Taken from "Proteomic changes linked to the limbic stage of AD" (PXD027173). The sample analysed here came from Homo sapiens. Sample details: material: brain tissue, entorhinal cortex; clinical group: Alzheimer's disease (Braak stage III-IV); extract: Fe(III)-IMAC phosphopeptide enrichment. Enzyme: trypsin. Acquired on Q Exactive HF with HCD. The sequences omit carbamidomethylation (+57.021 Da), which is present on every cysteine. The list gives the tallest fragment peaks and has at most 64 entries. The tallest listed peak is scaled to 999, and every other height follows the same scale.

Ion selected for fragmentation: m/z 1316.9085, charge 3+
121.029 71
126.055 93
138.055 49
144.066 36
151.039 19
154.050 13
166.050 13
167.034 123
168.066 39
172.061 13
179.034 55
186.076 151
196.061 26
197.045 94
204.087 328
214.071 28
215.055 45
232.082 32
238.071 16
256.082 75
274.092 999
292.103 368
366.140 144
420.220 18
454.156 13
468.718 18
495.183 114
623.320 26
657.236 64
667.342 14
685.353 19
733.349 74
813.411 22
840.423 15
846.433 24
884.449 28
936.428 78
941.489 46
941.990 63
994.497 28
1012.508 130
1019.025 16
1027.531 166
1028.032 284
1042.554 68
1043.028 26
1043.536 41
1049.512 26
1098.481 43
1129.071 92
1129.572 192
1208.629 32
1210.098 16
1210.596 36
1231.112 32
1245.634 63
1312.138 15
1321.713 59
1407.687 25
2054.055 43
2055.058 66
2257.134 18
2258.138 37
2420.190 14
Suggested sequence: TAPAGTSVQAQPVLPTDSASR with O-linked sugar of composition HexNAc2Hex2NeuAc4 (+1894.646 Da); the site is not settled (90%)
Labelled peaks: 138.055 [HexNAc fragment], 144.066 [HexNAc fragment], 168.066 [HexNAc-2H2O], 186.076 [HexNAc-H2O], 204.087 [HexNAc], 274.092 [NeuAc-H2O], 292.103 [NeuAc], 366.140 [HexHexNAc], 420.220 [y_4], 657.236 [HexHexNAcNeuAc], 667.342 [b_8-18], 685.353 [b_8], 733.349 [y_7], 813.411 [b_9], 846.433 [y_8], 884.449 [b_10], 941.489 [y_19^2], 941.990 [y_19^2+i], 994.497 [b_11-18], 1012.508 [b_11], 1027.531 [Y0^2], 1028.032 [Y0^2+i], 1042.554 [y_10], 1129.071 [Y1^2], 1129.572 [Y1^2+i], 1208.629 [b_13], 1321.713 [b_14], 2054.055 [Y0], 2055.058 [Y0+i], 2257.134 [Y1], 2258.138 [Y1+i]